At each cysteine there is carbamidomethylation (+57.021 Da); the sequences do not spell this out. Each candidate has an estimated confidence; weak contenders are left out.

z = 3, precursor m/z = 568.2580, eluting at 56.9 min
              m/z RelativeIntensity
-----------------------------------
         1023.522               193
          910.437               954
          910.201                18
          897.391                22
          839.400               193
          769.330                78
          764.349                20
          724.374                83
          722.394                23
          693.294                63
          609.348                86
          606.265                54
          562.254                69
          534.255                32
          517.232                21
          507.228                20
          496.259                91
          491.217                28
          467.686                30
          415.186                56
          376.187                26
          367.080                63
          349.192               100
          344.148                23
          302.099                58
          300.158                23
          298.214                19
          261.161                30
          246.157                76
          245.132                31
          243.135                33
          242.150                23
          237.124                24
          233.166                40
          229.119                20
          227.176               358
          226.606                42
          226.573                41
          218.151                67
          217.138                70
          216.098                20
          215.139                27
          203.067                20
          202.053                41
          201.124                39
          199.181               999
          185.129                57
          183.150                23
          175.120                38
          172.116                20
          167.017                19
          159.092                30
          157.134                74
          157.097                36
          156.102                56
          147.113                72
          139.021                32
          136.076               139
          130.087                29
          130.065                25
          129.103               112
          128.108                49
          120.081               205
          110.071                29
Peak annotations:
y1 +R: 175.120
y2 +A: 246.157
y5 +NMD: 606.265
y6 +Y: 769.330
y7 +Q: 897.391
b2 +ML: 245.132
b4 +FD: 507.228
b6 +GE: 693.294
a2: 217.138
prec-H2O³⁺: 562.254
imm(F): 120.081
imm(Y): 136.076
Hits: {"MLFDGEIQYNMDAR": "99%"}
Modified residues: none
Elemental formula: C73H111N19O24S2
Calculated monoisotopic mass: 1701.7491 Da
Matched intensity: 16%
Measured neutral mass: 1701.752 Da

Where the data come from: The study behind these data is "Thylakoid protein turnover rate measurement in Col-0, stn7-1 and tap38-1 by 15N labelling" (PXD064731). In terms of species, the sample is from Arabidopsis thaliana. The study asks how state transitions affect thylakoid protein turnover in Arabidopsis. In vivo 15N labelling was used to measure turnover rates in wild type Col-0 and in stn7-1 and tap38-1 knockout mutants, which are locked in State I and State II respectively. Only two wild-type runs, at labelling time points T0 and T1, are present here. Sample conditions: strain: Col-0; genotype: wild type; treatment: 15N metabolic labelling. Digested with trypsin. The peptide ions were fragmented by HCD; the mass spectrometer was Orbitrap Exploris 240.